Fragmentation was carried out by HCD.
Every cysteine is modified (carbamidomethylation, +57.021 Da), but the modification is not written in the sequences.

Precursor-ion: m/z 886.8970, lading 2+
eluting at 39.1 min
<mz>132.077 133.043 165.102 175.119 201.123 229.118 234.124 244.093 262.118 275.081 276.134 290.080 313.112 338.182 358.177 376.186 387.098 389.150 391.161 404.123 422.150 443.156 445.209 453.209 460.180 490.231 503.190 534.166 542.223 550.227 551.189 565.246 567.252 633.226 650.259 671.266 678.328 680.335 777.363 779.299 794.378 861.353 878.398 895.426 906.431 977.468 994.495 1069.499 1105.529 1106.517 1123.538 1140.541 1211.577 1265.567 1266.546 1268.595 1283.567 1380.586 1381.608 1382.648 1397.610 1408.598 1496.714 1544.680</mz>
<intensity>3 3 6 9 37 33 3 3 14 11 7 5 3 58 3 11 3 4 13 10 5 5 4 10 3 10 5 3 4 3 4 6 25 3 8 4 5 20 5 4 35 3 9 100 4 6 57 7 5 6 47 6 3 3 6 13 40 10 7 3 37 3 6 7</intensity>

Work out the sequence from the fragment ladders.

The precursor ion at m/z 886.8970 carries charge 2+, so its neutral mass is 1771.779 Da.

From the C-terminus, the y series, with water plus one proton (19.018) as its origin:
y1 175.119: +156.101 = R
y2 338.182: +163.063 = Y
y3 453.209: +115.027 = D
y4 567.252: +114.043 = N
y5 680.335: +113.083 = L/I
y6 794.378: +114.043 = N
y7 895.426: +101.048 = T
y8 994.495: +99.069 = V
y9 1123.538: +129.043 = E
y10 1283.567: +160.029 = C(+57.02)
y11 1397.610: +114.043 = N
y12 1544.680: +147.070 = F
What is left from the last y ion to MH+: 228.11 = a mass that would fit D + L/I, or E + V, or M + P

Reading from the N-terminal end, the b series starts at a proton (1.007):
b2 229.118: +228.111 = a mass that would fit D + L/I, or E + V, or M + P
b3 376.186: +147.068 = F
b4 490.231: +114.045 = N
b5 650.259: +160.028 = C(+57.02)
b6 779.299: +129.040 = E

So far the sequence reads [228.111 Da]FNCEVTNLNDYR, with masses in place of the unread parts. L is written for L/I.

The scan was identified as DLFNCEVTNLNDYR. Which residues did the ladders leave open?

The gap of 228.111 is DL, calculated 228.111.
Whole peptide: calculated 1771.784 Da, measured 1771.779.

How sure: confident
Peak assignments:
- C(cam) immonium, 133.043
- y1+, 175.119
- a2+, 201.123
- b2+, 229.118
- int FN-CO, 234.124
- int FN, 262.118
- int NC, 275.081
- int CE, 290.080
- y2+, 338.182
- b3-H2O+, 358.177
- b3+, 376.186
- int CEV, 389.150
- int NCE, 404.123
- int FNC, 422.150
- y3+, 453.209
- b4+, 490.231
- int NCEV, 503.190
- y4-NH3+, 550.227
- int FNCE, 551.189
- y4+, 567.252
- b5+, 650.259
- y5+, 680.335
- b6+, 779.299
- y6+, 794.378
- y7+, 895.426
- y8-NH3+, 977.468
- y8+, 994.495
- y9-H2O+, 1105.529
- y9-NH3+, 1106.517
- y9+, 1123.538
- y10-H2O+, 1265.567
- y10-NH3+, 1266.546
- y10+, 1283.567
- y11-NH3+, 1380.586
- y11+, 1397.610
- y12+, 1544.680